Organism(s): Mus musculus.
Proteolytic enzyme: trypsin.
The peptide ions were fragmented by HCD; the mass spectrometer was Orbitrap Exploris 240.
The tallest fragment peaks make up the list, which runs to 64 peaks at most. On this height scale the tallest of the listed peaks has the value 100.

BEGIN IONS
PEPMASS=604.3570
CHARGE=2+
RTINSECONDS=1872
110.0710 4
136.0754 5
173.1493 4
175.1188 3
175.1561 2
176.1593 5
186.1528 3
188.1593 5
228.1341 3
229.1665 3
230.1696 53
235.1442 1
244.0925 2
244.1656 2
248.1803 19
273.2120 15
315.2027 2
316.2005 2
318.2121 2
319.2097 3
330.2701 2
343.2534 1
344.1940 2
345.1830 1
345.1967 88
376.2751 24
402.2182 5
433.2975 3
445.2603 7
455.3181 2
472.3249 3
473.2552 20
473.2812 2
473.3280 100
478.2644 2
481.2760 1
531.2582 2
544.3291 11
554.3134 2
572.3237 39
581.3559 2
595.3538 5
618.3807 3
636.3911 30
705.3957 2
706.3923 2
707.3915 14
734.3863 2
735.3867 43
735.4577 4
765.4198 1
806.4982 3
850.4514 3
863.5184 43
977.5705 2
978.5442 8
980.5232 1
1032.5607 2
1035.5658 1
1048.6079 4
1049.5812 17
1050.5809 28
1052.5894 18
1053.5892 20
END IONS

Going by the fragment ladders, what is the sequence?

The precursor's neutral mass is 1206.699 Da, given m/z 604.3570 and charge 2+.

y series from the C-terminal end, starting value H2O + H+ (19.018):
y1 376.2751: +357.2573 = K(+229.16)
y2 473.3280: +97.0529 = P
y3 636.3911: +163.0631 = Y
y4 735.4577: +99.0666 = V
y5 806.4982: +71.0405 = A
y6 863.5184: +57.0202 = G
What remains between the final y ion and the whole peptide (MH+)? 344.19 = tentatively D, after taking off the terminal +229.16

b ladder, starting at 1.007 for a proton, read from the N-terminus:
b1 345.1967: +344.1894 = tentatively D, after taking off the terminal +229.16
b2 402.2182: +57.0215 = G
b3 473.2552: +71.0370 = A
b4 572.3237: +99.0685 = V
b5 735.3867: +163.0630 = Y
Remainder from the last b ion to MH+ minus water: 454.31 = a gap that may be K(+229.16) + P (this step gives no order)

Combined: (344.1894 Da)GAVYPK[TMT6plex]. These steps give only the mass of each gap.

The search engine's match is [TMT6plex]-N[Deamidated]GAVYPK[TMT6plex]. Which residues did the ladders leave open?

- [TMT6plex]-N[Deamidated]: calculated 344.190, observed 344.1894
Whole peptide: calculated 1206.701 Da, measured 1206.699.

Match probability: 99%
Peak identities: 136.0754 -> Y immonium, 228.1341 -> int GAV, 230.1696 -> tag ion, 345.1967 -> b1, 376.2751 -> y1, 402.2182 -> b2, 445.2603 -> a3, 455.3181 -> y2-H2O, 473.2552 -> b3, 473.3280 -> y2, 544.3291 -> a4, 554.3134 -> b4-H2O, 572.3237 -> b4, 595.3538 -> parent-H2O(2+), 618.3807 -> y3-H2O, 636.3911 -> y3, 707.3915 -> a5, 735.3867 -> b5, 735.4577 -> y4, 806.4982 -> y5, 863.5184 -> y6